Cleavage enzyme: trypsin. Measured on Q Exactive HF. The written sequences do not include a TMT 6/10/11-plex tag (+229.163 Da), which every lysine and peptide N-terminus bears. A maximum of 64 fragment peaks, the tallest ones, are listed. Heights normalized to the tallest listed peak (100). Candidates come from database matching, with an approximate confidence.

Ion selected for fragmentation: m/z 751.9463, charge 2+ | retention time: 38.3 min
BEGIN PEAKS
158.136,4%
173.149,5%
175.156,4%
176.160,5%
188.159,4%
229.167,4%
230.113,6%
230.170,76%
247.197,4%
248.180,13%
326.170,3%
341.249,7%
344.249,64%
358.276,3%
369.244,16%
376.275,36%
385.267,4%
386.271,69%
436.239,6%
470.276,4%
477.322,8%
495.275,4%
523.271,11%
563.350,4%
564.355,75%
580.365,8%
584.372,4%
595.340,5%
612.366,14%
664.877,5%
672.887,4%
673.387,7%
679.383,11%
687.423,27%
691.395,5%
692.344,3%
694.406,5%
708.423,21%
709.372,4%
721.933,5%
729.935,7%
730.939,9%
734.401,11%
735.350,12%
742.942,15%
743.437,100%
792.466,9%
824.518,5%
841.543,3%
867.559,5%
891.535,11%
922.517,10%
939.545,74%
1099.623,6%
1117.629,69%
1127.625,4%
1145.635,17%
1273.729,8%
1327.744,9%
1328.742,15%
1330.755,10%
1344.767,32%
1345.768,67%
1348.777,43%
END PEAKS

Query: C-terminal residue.
Lysine [K].

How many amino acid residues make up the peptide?
Peptide length = 9 residues.

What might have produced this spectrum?
RPEVLDSTK
Posterior probability: 99%
Not ruled out: none

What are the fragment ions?
230.17	cleaved tag
326.17	internal PEV
358.28	a1
376.28	y1
386.27	b1
470.28	b6²⁺
477.32	y2
564.36	y3
584.37	a3
595.34	b3-NH3
612.37	b3
679.38	y4
694.41	b4-NH3
742.94	precursor-H2O²⁺
743.44	precursor-NH3²⁺
792.47	y5
824.52	b5
891.54	y6
922.52	b6-NH3
939.55	b6
1099.62	y8-H2O
1117.63	y8
1127.63	b8

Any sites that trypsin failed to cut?
Missed cleavages: none.

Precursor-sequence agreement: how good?
Computed m/z 751.9508, giving -5.9 ppm error.